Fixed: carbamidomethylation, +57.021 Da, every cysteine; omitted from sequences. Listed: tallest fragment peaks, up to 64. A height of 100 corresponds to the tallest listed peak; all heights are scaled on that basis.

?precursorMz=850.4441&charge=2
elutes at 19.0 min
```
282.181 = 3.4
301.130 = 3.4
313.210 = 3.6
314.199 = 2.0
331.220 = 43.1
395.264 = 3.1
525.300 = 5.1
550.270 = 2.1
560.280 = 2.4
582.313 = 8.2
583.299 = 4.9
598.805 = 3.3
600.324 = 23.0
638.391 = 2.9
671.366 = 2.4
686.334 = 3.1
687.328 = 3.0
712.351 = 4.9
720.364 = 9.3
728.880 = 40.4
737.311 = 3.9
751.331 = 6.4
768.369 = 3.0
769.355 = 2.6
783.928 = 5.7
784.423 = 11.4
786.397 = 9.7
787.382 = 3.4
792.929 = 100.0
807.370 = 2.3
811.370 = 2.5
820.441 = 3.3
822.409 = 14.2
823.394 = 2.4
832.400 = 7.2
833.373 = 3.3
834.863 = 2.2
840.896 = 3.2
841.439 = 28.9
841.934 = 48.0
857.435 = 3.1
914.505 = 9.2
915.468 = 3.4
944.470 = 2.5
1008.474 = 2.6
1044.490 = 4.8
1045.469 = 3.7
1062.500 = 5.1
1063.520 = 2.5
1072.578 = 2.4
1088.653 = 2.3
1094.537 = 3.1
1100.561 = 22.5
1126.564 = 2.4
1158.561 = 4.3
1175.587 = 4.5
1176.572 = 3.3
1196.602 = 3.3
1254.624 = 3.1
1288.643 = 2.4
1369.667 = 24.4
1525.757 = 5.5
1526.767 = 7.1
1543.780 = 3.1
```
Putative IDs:
1) DKPAILFEGEPGDRR 0.99
Error: +2.8 ppm; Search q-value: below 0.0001; Observed mass: 1698.874 Da
Marked peaks: internal-PAI 282.181, y2-H2O 313.210, y2-NH3 314.199, y2 331.220, internal-PAIL 395.264, b5 525.300, y5-H2O 582.313, y5-NH3 583.299, y5 600.324, b6 638.391, y6-NH3 712.351, y13-NH3(2+) 720.364, y13(2+) 728.880, y7-H2O 768.369, y7-NH3 769.355, y14-H2O(2+) 783.928, y14-NH3(2+) 784.423, y7 786.397, y14(2+) 792.929, precursor-H2O(2+) 841.439, precursor-NH3(2+) 841.934, b8 914.505, y9-H2O 1044.490, y9-NH3 1045.469, y9 1062.500, b10 1100.561, y10-NH3 1158.561, y10 1175.587, b12 1254.624, y11 1288.643, b13 1369.667, b14 1525.757, b14 M+1 1526.767

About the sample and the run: Sample source (organism): Myxococcus xanthus. The study asks how the diguanylate cyclase DmxA is recruited to the cell division site in Myxococcus xanthus and how its cytokinesis-timed c-di-GMP burst yields phenotypically similar daughter cells. Proximity labelling with miniTurbo-tagged baits (DmxA, FtsK) versus an sfGFP-miniTurbo control was used in cephalexin-treated cells to find divisome partners. Experimental condition: material: cells; treatment: biotin 100 µM and cephalexin 35 µg/ml; time: 4 h; medium: 1% CTT liquid medium; extract: streptavidin enrichment of biotinylated proteins, on-bead tryptic digest. The protease used was trypsin. For these measurements the instrument was Orbitrap Exploris 480 and fragmentation was done by HCD.